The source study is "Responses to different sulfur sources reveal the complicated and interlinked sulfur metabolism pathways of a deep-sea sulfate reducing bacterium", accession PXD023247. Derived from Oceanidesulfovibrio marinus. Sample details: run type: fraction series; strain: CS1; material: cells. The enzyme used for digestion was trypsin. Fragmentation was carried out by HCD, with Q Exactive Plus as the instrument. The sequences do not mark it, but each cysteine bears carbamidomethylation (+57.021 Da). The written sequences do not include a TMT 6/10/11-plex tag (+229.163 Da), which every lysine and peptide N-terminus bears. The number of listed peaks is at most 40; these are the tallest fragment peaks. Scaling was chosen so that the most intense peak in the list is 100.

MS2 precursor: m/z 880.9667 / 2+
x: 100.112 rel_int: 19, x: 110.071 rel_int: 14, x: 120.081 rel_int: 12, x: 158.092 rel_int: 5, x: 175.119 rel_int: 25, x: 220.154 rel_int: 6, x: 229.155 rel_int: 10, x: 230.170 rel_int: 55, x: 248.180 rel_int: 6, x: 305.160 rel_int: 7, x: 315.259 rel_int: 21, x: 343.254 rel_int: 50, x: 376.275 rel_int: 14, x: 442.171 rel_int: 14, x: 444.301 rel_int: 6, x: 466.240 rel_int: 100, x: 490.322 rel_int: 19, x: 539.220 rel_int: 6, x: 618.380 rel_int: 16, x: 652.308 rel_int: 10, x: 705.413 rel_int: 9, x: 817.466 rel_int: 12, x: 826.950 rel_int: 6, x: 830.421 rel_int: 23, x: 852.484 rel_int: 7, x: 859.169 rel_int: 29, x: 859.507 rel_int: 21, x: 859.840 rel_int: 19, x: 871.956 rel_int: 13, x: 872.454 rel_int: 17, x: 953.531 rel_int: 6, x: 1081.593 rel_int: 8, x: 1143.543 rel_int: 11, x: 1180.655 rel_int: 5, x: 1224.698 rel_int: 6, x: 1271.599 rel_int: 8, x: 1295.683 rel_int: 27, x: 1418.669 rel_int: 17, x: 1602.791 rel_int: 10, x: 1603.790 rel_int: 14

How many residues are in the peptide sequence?
It contains 13 residues.

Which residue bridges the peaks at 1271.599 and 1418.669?
The spacing comes out at 147.070. That corresponds to phenylalanine (F), residue mass 147.068.

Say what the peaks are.
imm F: 120.081
y(1)-17: 158.092
y(1): 175.119
cleaved tag: 230.170
y(2)-17: 305.160
a(1): 315.259
b(1): 343.254
y(4): 466.240
b(2): 490.322
b(3): 618.380
b(4): 705.413
b(5): 852.484
prec-18^2: 871.956
prec-17^2: 872.454
b(6): 953.531
b(7): 1081.593
y(10): 1143.543
b(8): 1180.655
y(11): 1271.599
b(9): 1295.683
y(12): 1418.669

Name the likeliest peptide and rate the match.
LFQSFTQVDGSFR
Posterior probability: 99%

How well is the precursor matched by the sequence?
The calculated value is m/z 880.9621, and the resulting error is +5.2 ppm.

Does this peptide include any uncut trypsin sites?
Zero missed sites.